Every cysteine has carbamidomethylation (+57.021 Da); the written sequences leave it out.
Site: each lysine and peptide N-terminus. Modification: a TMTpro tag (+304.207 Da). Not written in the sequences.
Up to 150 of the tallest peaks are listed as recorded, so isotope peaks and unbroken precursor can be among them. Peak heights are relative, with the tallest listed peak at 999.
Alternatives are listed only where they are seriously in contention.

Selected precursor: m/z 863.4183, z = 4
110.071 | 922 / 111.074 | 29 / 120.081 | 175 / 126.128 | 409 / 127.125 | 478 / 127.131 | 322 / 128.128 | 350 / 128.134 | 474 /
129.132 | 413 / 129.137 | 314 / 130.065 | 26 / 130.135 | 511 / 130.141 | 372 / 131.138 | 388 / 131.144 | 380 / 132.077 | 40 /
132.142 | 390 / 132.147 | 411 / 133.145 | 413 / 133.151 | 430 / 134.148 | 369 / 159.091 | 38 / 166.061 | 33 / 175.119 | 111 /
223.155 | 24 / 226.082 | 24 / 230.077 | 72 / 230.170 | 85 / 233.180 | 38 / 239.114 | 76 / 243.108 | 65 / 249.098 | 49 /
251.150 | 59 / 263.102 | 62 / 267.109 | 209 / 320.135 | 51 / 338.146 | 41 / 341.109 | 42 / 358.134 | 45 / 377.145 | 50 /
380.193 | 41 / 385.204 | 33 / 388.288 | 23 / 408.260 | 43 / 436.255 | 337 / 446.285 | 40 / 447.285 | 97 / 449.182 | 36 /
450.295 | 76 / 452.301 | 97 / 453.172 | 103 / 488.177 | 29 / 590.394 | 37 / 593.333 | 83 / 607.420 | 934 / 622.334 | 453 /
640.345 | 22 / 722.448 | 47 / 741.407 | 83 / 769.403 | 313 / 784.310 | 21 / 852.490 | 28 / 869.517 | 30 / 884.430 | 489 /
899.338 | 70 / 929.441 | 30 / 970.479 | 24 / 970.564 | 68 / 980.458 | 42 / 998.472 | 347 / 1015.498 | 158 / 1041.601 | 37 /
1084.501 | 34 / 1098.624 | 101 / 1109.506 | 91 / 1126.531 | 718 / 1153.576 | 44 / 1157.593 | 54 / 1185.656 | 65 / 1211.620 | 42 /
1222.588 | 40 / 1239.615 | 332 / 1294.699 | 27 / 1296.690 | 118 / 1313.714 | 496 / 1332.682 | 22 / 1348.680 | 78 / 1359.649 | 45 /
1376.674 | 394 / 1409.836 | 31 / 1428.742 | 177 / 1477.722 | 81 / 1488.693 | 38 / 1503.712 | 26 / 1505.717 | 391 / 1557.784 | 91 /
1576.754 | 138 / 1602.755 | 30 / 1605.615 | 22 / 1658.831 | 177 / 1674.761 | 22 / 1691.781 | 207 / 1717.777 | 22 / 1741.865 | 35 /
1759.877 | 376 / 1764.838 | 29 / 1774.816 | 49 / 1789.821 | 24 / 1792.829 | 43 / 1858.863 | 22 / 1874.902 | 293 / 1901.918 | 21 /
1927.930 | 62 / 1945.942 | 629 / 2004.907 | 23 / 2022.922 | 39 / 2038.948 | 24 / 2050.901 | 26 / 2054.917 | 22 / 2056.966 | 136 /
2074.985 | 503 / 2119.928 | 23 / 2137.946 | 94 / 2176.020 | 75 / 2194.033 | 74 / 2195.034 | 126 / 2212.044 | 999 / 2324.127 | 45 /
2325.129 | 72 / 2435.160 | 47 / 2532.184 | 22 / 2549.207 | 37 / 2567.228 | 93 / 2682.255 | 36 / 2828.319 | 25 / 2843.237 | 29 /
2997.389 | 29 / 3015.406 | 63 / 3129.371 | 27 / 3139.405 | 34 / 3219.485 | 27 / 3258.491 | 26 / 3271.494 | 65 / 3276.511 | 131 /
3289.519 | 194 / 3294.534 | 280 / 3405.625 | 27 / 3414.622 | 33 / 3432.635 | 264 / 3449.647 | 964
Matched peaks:
mz,ion
2212.044,y17
607.420,y2
110.071,H immonium
1126.531,b6
1945.942,y15
130.135,tag reporter
2074.985,y16
1313.714,y9
884.430,b4
127.125,tag reporter
128.134,tag reporter
622.334,b2
133.151,tag reporter
129.132,tag reporter
133.145,tag reporter
132.147,tag reporter
126.128,tag reporter
1376.674,b8
1505.717,b9
132.142,tag reporter
131.138,tag reporter
131.144,tag reporter
1759.877,y13
130.141,tag reporter
134.148,tag reporter
128.128,tag reporter
998.472,b5
436.255,b1
1239.615,b7
127.131,tag reporter
129.137,tag reporter
769.403,b3
1874.902,y14
267.109,internal HE
1691.781,b11
1658.831,y12
1428.742,y10
120.081,F immonium
1576.754,b10
2056.966,y16-H2O
2195.034,y17-NH3
1296.690,y9-NH3
175.119,y1
453.172,internal HEAD
1098.624,y7
2137.946,b15
2567.228,y20
1557.784,y11
1109.506,b6-NH3
593.333,y8 2+
741.407,a3
1477.722,a9
1348.680,a8
239.114,internal HE-CO
2194.033,y17-H2O
230.077,internal DN
2325.129,y18
970.564,y5
1185.656,y8
243.108,internal NQ
3015.406,y23
1927.930,y15-H2O
263.102,internal FD
251.150,internal IH
320.135,internal HEA-H2O
377.145,internal FDN
249.098,internal HE-H2O
1774.816,b12-H2O
722.448,y3
2435.160,y19-H2O
1359.649,b8-NH3
358.134,internal DNQ
408.260,a1
1792.829,b12
1211.620,a7
980.458,b5-H2O
338.146,internal HEA
380.193,internal IHE
1222.588,b7-NH3
2022.922,b14
1488.693,b9-NH3
159.091,W immonium
1041.601,y6
590.394,y2-NH3
2549.207,y20-H2O
2682.255,y21
449.182,internal WFD
1741.865,y13-H2O
929.441,y14-NH3 2+
869.517,y4
1764.838,a12
111.074,H immonium 13C
2997.389,y23-H2O
852.490,y4-NH3
970.479,a5
223.155,internal IH-CO
2004.907,b14-H2O
2119.928,b15-H2O
1674.761,b11-NH3
Best match: MWFDNQIHEADTTEDQSGATFDKR
How sure: near certain
Modifications: only the fixed ones | Chemical formula: C137[13C]14H226N36[15N]4O50S | Mass error: -0.1 ppm | Matched intensity: 84% | Bond coverage: 23 of 23 | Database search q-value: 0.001 | From protein: Sodium/potassium-transporting ATPase subunit alpha-2 (Atp1a2, P06686) | Residues: 389-412 | Taxon: Rattus norvegicus | Observed mass: 3449.644 Da | Specificity: one end was not made by the enzyme

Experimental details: Sample species: Rattus norvegicus. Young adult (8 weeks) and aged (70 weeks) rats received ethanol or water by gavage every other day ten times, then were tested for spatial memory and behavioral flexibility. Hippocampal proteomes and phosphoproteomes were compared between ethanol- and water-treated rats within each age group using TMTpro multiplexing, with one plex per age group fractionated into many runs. The sample: material: hippocampus; time: young adult (8 weeks old at start); tmt mix: ethanol gavage and water gavage rats; fraction: 23. enzyme=trypsin. What were the spectra measured on? Q Exactive HF.